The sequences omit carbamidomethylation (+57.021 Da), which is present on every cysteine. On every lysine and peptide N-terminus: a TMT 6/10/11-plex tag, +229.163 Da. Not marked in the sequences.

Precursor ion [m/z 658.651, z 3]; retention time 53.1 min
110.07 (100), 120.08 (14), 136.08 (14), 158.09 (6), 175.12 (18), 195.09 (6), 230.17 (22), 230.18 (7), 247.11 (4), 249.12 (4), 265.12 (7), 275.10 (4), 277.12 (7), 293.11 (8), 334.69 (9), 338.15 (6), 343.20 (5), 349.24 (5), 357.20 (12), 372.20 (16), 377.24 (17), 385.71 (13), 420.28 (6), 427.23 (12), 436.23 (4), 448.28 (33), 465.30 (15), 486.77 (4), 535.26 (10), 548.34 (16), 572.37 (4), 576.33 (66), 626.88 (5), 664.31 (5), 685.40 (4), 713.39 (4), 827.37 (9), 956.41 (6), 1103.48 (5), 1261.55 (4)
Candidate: FAQHGTFEYEYS(-h2o)QR - fairly high
Bond coverage: 12 of 13
From protein: Splicing factor, proline- and glutamine-rich (SFPQ, P23246)
Protein positions: 480-493
Species: Homo sapiens
Observed mass: 1972.931 Da
Peak assignments: 110.07 -> immonium H | 120.08 -> immonium F | 136.08 -> immonium Y | 158.09 -> y1-NH3+ | 175.12 -> y1+ | 195.09 -> HG internal | 230.17 -> whole tag | 249.12 -> TF internal | 265.12 -> EY-CO internal | 275.10 -> EY-H2O internal | 277.12 -> FE internal | 293.11 -> EY internal | 349.24 -> a1+ | 357.20 -> b4++ | 372.20 -> y3+ | 377.24 -> b1+ | 385.71 -> b5++ | 420.28 -> a2+ | 427.23 -> b6-H2O++ | 436.23 -> b6++ | 448.28 -> b2+ | 535.26 -> y4+ | 548.34 -> a3+ | 576.33 -> b3+ | 664.31 -> y5+ | 685.40 -> a4+ | 713.39 -> b4+ | 827.37 -> y6+ | 956.41 -> y7+ | 1103.48 -> y8+ | 1261.55 -> y10+

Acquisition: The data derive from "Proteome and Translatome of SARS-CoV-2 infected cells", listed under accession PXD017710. Sample organism: Homo sapiens. The digestion used trypsin. Recorded with HCD fragmentation (instrument: Q Exactive HF).